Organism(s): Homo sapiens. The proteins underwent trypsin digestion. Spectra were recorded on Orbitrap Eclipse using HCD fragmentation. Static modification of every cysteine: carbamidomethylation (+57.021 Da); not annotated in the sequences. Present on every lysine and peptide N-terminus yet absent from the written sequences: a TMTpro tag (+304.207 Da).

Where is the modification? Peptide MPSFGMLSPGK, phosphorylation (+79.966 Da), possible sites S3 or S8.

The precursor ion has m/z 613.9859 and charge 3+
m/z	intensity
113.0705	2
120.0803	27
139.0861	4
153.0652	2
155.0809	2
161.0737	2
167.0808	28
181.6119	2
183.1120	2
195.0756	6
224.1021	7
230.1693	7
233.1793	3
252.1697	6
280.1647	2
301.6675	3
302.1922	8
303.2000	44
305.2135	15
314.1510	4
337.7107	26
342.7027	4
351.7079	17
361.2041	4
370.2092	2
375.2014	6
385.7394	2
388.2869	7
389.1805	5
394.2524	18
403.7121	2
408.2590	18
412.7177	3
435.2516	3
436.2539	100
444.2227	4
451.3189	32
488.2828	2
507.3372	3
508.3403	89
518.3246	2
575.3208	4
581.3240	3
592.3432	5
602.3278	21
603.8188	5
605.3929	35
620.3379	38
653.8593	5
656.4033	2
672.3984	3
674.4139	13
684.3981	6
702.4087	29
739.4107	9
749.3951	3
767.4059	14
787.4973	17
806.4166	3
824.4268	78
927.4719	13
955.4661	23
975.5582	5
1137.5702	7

Localization to S8 is in line with b3+ at 620.3379, b5+ at 824.4268 and b6+ at 955.4661; localization to S3 is not. The modification is assigned to S8: MPSFGMLS(+79.97)PGK.

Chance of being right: 0.99
Peak annotations: 451.3189 = y1+, 508.3403 = y2+, 605.3929 = y3+, 303.2000 = y3++, 436.2539 = b1+, 620.3379 = b3+, 767.4059 = b4+, 824.4268 = b5+, 955.4661 = b6+, 674.4139 = y4-H3PO4+, 337.7107 = y4-H3PO4++, 787.4973 = y5-H3PO4+, 394.2524 = y5-H3PO4++, 975.5582 = y7-H3PO4+, 488.2828 = y7-H3PO4++, 653.8593 = y10-H3PO4++, 602.3278 = b3-H2O+, 749.3951 = b4-H2O+, 806.4166 = b5-H2O+, 1137.5702 = b8-H3PO4+, 408.2590 = a1+, 592.3432 = a3+, 739.4107 = a4+, 927.4719 = a6+, 581.3240 = precursor-H3PO4+++, 155.0809 = int. PG, 389.1805 = int. PSFG, 120.0803 = imm(F), 305.2135 = intact tag